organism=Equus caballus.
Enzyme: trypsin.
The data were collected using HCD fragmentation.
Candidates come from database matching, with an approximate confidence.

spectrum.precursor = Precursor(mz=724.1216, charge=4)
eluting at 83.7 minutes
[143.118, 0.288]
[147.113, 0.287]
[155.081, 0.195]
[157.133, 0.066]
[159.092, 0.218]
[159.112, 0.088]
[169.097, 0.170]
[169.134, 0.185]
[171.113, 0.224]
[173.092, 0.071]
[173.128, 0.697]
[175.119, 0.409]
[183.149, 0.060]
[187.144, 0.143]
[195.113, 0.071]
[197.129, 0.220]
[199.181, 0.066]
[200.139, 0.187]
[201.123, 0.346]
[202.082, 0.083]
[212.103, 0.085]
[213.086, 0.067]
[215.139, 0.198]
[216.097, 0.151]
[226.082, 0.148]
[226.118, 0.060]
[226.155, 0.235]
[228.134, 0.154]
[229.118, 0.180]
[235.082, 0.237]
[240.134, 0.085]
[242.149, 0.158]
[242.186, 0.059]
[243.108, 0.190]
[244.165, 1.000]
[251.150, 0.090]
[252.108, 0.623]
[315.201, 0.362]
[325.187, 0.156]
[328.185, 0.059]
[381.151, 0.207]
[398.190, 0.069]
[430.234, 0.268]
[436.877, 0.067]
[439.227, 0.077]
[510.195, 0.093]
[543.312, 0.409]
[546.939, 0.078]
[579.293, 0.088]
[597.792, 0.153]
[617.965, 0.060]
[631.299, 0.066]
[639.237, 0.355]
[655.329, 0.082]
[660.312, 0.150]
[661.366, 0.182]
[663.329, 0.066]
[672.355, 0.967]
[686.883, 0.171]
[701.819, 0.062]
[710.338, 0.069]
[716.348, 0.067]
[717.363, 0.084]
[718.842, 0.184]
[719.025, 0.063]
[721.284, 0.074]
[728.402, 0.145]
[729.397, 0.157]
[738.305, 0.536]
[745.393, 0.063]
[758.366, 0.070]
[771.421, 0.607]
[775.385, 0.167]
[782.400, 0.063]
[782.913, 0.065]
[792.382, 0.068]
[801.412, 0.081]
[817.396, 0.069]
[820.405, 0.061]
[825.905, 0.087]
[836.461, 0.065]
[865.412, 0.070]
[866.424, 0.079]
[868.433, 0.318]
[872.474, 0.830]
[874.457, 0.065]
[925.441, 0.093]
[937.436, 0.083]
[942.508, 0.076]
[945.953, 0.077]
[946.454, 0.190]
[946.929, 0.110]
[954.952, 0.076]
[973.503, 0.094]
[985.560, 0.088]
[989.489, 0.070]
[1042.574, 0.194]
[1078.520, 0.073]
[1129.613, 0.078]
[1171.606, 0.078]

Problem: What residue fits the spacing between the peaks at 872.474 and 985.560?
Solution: Delta = 113.086; match: leucine or isoleucine (L/I) (residue mass 113.084).

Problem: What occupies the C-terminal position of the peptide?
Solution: K = lysine.

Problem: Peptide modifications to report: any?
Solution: Negative.

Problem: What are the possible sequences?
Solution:
* NHEEEVKSLQNQITNSGLTVELDAPK (very high, 99%)

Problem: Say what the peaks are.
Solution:
147.113: y1
244.165: y2
315.201: y3
430.234: y4
543.312: y5
672.355: y6
771.421: y7
872.474: y8
985.560: y9
1042.574: y10
1129.613: y11
729.397: y14^2
252.108: b2
381.151: b3
510.195: b4
639.237: b5
738.305: b6
597.792: b10^2
436.877: b11^3
718.842: b12^2
775.385: b13^2
825.905: b14^2
617.965: b16^3
954.952: b17^2
226.155: y2-H2O
655.329: y6-NH3
235.082: b2-NH3
721.284: b6-NH3
710.338: b12-NH3^2
817.396: b14-NH3^2
945.953: b17-H2O^2
946.454: b17-NH3^2
143.118: internal GL-CO
169.097: internal AP
171.113: internal GL
173.128: internal SL-CO
187.144: internal IT-CO
197.129: internal IT-H2O
201.123: internal SL
202.082: internal NS
215.139: internal IT
216.097: internal TN
229.118: internal EV
242.149: internal LQ
243.108: internal QN

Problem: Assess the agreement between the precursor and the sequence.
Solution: We calculate m/z 724.1189, so the error is +3.7 ppm.

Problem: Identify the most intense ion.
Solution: The ion observed at m/z 244.165 is y2. It represents the last 2 residues (PK), charge 1+.